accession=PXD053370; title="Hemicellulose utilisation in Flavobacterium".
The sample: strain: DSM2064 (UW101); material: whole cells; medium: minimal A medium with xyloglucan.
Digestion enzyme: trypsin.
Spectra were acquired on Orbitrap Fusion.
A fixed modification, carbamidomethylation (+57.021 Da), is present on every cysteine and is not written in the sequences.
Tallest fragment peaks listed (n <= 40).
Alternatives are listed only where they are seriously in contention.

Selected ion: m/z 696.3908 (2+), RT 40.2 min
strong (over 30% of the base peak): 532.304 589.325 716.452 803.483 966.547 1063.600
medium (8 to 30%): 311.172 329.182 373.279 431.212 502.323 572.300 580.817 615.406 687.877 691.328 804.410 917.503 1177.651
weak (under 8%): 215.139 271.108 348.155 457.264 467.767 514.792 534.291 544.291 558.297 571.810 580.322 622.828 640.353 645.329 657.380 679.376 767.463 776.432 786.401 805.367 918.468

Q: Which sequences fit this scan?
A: LTNPYSTLELLK
ID confidence: confident
Alternative assignments: n/a

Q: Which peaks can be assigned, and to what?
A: y3 373.279, y4 502.323, y5 615.406, y6 716.452, y7 803.483, y8 966.547, y9 1063.600, y9++ 532.304, y10 1177.651, y10++ 589.325, b2 215.139, b3 329.182, y10-H2O++ 580.322, y10-NH3++ 580.817, b3-H2O 311.172, p-NH3++ 687.877, internal PYS 348.155, internal STLE 431.212, internal TLEL 457.264, internal PYSTLE 691.328